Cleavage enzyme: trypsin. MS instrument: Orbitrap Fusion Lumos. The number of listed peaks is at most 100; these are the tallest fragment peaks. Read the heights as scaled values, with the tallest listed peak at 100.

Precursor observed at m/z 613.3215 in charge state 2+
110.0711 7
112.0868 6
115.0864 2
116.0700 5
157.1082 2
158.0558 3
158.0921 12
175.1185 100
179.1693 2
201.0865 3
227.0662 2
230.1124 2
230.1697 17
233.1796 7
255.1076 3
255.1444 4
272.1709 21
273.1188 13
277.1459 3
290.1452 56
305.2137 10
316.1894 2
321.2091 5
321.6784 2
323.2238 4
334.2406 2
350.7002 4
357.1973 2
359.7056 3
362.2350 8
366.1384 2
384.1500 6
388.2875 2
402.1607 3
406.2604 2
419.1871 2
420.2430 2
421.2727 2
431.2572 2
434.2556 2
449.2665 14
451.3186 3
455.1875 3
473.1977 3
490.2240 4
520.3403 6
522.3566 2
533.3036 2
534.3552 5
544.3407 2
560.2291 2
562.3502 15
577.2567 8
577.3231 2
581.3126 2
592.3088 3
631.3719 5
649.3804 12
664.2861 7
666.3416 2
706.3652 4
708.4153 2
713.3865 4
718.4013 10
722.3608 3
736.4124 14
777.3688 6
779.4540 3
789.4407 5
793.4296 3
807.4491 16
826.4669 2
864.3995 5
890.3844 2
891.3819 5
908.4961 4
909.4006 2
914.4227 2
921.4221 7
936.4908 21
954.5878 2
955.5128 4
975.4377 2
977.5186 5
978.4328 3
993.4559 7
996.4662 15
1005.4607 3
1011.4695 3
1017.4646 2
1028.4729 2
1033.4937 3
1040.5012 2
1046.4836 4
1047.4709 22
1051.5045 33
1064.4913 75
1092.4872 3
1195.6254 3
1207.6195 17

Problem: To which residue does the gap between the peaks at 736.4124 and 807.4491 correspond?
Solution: Measured gap 71.0367 versus residue mass 71.0371: a match to alanine (A).

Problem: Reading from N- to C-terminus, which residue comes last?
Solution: Residue: arginine (R).

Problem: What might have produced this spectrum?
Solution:
- [TMTpro]-GSLSSAEDR (secure)

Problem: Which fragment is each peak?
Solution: 175.1185 y1, 290.1452 y2, 419.1871 y3, 490.2240 y4, 577.2567 y5, 664.2861 y6, 777.3688 y7, 864.3995 y8, 362.2350 b1, 449.2665 b2, 562.3502 b3, 649.3804 b4, 736.4124 b5, 807.4491 b6, 936.4908 b7, 157.1082 y1-H2O, 158.0921 y1-NH3, 273.1188 y2-NH3, 402.1607 y3-NH3, 473.1977 y4-NH3, 560.2291 y5-NH3, 431.2572 b2-H2O, 544.3407 b3-H2O, 631.3719 b4-H2O, 718.4013 b5-H2O, 789.4407 b6-H2O, 334.2406 a1, 421.2727 a2, 534.3552 a3, 708.4153 a5, 779.4540 a6, 908.4961 a7, 201.0865 internal AE, 112.0868 immonium R-NH3, 305.2137 whole tag